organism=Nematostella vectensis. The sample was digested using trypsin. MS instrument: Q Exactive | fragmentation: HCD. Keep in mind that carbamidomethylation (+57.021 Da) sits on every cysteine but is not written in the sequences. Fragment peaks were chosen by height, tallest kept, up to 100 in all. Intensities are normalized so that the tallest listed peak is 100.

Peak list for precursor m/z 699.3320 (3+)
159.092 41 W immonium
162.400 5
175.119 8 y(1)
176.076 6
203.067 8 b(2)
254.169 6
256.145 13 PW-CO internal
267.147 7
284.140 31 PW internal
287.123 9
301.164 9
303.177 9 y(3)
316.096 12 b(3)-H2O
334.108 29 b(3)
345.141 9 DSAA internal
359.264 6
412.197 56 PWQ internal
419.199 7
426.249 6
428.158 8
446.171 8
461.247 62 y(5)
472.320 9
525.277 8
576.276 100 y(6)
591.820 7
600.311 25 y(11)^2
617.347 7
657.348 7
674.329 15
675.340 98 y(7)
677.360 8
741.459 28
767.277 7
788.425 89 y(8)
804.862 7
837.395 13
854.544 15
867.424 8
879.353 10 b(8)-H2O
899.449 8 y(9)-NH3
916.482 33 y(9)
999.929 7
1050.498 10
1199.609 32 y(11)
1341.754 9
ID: DSMFDTSLPWQLVDSAAGR (99%)
Mods: none
Calculated mass: 2094.9681 Da
Precursor mass error: +2.9 ppm
Intensity explained: 73%
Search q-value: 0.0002
Source protein: PB1 domain-containing protein (NEMVEDRAFT_v1g243127, A7S631)
Residues: 514-532
Neutral mass: 2094.974 Da